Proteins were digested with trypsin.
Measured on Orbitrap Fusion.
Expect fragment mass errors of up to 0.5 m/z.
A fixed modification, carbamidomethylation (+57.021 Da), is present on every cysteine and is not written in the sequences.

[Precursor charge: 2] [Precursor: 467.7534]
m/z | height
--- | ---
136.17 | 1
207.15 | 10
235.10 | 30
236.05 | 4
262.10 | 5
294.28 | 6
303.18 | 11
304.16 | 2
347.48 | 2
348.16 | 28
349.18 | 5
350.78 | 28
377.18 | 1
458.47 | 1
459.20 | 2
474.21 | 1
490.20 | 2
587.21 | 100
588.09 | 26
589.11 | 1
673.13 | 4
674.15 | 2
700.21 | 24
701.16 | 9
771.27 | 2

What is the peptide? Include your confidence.
* YALPIDSR | 99%

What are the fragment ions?
262.10: y(2)+, 587.21: y(5)+, 294.28: y(5)++, 700.21: y(6)+, 350.78: y(6)++, 235.10: b(2)+, 348.16: b(3)+, 673.13: b(6)+, 207.15: a(2)+, 588.09: y(5)+ 13C, 674.15: b(6)+ 13C, 701.16: y(6)+ 13C

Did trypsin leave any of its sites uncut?
No site was missed.